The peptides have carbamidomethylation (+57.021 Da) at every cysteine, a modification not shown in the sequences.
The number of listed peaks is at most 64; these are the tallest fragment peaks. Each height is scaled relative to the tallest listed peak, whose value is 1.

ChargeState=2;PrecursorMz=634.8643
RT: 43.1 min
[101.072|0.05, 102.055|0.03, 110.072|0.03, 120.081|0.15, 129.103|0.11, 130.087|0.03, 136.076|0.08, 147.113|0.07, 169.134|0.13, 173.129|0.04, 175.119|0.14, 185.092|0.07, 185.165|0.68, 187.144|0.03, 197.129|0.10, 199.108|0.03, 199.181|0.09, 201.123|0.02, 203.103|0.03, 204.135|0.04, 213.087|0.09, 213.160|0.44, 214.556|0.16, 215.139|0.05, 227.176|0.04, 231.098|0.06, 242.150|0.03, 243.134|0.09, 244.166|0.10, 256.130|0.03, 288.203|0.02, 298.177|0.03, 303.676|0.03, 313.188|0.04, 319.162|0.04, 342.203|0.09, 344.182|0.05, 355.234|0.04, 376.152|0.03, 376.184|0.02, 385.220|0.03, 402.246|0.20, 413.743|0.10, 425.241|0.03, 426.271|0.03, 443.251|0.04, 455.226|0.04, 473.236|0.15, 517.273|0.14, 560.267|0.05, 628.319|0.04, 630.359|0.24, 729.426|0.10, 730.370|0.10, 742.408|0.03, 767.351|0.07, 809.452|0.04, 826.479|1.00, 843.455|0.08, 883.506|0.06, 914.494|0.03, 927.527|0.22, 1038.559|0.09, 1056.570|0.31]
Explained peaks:
y7: 826.479
a2: 185.165
b2: 213.160
y9: 1056.570
y5: 630.359
y8: 927.527
y3: 402.246
y1: 175.119
y4: 517.273
PV-CO internal: 169.134
y7^2: 413.743
PV internal: 197.129
y6: 729.426
ET-H2O internal: 213.087
y9-H2O: 1038.559
b3: 342.203
LE internal: 243.134
ET internal: 231.098
LET internal: 344.182
LE-CO internal: 215.139
y7-NH3: 809.452
b4: 443.251
b4-H2O: 425.241
immonium E: 102.055
y3-NH3: 385.220
ET-CO internal: 203.103
TP internal: 199.108
TPV internal: 298.177
y2: 288.203
Proposed sequence: VLETPVIDNIR
Confidence in the match: 0.99
Modified residues: none; Formula: C56H97N15O18; Matched intensity: 69%; Backbone bonds with an ion: 9 of 10; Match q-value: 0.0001; Taxon: Homo sapiens; Neutral mass: 1267.714 Da; Order not shown by the fragments: V1-L2

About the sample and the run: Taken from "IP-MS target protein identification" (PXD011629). Recorded for this sample: material: SDS-PAGE gel band of immunoprecipitate; treatment: immunoprecipitation with monoclonal antibody; extract: antibody pull-down, in-gel digest. Proteins were proteolysed with trypsin. The fragmentation method was HCD.